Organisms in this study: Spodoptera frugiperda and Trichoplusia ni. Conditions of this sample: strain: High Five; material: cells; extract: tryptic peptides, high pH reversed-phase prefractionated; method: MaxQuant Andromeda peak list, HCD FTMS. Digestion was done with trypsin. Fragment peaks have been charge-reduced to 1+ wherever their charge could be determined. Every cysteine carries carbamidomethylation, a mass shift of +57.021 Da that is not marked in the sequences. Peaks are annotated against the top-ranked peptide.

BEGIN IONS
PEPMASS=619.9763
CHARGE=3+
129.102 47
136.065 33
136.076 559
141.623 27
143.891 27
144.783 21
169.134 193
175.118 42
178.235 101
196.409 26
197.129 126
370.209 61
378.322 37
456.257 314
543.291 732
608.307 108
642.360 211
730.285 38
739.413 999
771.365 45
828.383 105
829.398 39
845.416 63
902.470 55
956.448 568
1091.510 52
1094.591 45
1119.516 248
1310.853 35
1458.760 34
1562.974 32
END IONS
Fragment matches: {"175.118": "y1 +R", "456.257": "y4 +PPS", "543.291": "y5 +S", "642.360": "y6 +V", "739.413": "y7 +P", "370.209": "y7++", "902.470": "y8 +Y", "608.307": "b5", "771.365": "b6 +Y", "828.383": "b7 +G", "956.448": "b8 +Q", "1119.516": "b9 +Y", "169.134": "internal-PV-CO", "197.129": "internal-PV", "136.076": "Imm-Y"}
Peptide: LLHDEYGQYPVSPPSR
Confidence in the match: 0.99
Molecular formula: C84H124N22O26
Calculated mass: 1856.9057 Da
From protein: Zinc finger protein ubi-d4 isoform X3 (LOC113494282, A0A7E5VJA1)
Location: 494-509
Order taken from the database: L1-E5, P13-S15